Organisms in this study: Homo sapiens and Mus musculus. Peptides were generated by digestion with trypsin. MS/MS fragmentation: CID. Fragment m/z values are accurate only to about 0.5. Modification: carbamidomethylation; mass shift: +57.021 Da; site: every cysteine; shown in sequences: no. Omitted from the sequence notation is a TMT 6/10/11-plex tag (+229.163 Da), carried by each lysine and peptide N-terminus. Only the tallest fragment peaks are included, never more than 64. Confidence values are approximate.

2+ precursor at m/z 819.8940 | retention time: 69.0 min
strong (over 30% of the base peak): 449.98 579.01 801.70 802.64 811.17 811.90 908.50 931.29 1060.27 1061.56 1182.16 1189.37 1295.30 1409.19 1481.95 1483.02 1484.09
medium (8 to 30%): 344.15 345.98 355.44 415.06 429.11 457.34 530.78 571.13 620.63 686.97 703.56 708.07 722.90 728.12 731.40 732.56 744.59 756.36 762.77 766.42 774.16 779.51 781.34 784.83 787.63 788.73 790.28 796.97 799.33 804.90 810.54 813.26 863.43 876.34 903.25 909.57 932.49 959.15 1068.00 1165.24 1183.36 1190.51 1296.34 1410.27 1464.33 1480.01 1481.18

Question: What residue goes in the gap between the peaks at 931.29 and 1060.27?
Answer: Gap of 128.98 observed, consistent with residue mass 129.04 for glutamate (E).

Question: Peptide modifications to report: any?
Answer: No modifications to list.

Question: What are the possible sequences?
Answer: NINCSIEESMGR (prob. 99%)

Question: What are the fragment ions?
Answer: 345.98 y3-NH3+ | 429.11 a2+ | 449.98 y4+ | 571.13 b3+ | 579.01 y5+ | 708.07 y6+ | 790.28 a5+ | 810.54 prec-H2O++ | 903.25 a6+ | 931.29 b6+ | 932.49 b6+ isotope | 1060.27 b7+ | 1165.24 y10-NH3+ | 1182.16 y10+ | 1183.36 y10+ isotope | 1189.37 b8+ | 1190.51 b8+ isotope | 1295.30 y11+ | 1296.34 y11+ isotope | 1464.33 b11+

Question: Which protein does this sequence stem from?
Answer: 3-hydroxy-3-methylglutaryl-CoA lyase, cytoplasmic (Hmgcll1, Q8JZS7, Mus musculus), residues 153 to 164.

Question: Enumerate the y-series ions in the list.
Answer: y4, y5, y6, y10 and y11.

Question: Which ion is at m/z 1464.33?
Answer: m/z 1464.33 is b11+: the first 11 residues (NINCSIEESMG), charge 1+.